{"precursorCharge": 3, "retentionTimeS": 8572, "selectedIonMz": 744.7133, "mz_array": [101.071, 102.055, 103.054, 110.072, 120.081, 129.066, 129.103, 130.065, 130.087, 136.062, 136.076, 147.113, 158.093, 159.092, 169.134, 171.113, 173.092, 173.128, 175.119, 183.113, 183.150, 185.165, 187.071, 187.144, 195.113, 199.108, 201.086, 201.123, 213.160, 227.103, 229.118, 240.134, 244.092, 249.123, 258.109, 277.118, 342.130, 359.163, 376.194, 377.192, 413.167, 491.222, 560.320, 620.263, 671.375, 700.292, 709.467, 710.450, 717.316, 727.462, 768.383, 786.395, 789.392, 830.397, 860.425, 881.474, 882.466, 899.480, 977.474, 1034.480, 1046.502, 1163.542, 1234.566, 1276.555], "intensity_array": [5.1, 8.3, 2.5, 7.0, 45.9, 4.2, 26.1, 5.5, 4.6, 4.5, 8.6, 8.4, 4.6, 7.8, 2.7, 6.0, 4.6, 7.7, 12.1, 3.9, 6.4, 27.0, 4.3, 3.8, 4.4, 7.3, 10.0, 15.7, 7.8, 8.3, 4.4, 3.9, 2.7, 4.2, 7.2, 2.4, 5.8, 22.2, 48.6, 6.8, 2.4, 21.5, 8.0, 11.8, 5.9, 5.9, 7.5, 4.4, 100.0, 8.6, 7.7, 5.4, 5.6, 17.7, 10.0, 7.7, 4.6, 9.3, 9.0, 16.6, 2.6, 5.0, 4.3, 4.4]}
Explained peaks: a1 at 102.055; imm F at 120.081; y1-NH3 at 158.093; internal-VA at 171.113; internal-AE-CO at 173.092; y1 at 175.119; internal-LV-CO at 185.165; internal-EG at 187.071; internal-PE-CO at 199.108; internal-AE at 201.086; a2 at 201.123; internal-LV at 213.160; internal-PE at 227.103; b2 at 229.118; internal-NE at 244.092; internal-AEG at 258.109; internal-PED at 342.130; y7^2+ at 359.163; y4 at 376.194; y5 at 491.222; y6 at 620.263; y7-NH3 at 700.292; y7 at 717.316; b7-H2O at 768.383; b7 at 786.395; y8 at 830.397; b8-H2O at 881.474; b8-NH3 at 882.466; b8 at 899.480; y9 at 977.474; y10 at 1034.480; y11 at 1163.542; y12 at 1234.566
Suggested sequence: EVKNEVSLVAEGFLPEDGSGR, probability 99%
Modifications: none
Calculated monoisotopic mass: 2231.1070 Da
Cleavages seen: 13 of 20
Neutral mass: 2231.118 Da
Order not fixed by the main ion series: E1-V2, K3-S7, G18-G20

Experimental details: The sample derives from Homo sapiens. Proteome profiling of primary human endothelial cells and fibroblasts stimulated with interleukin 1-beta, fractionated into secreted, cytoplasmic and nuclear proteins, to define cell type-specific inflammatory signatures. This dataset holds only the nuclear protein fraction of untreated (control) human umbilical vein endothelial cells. Cell fractionation into secreted, cytoplasmic and nuclear proteins; bottom-up digestion; data-dependent LC-MS/MS on a Q Exactive Orbitrap; MaxQuant identification and label-free quantification. The sample: strain: primary human umbilical vein endothelial cells (HUVEC); material: cells; extract: nuclear protein fraction; treatment: untreated control; method: Q Exactive, data-dependent label-free. For digestion, trypsin was used. Fragmentation technique: HCD.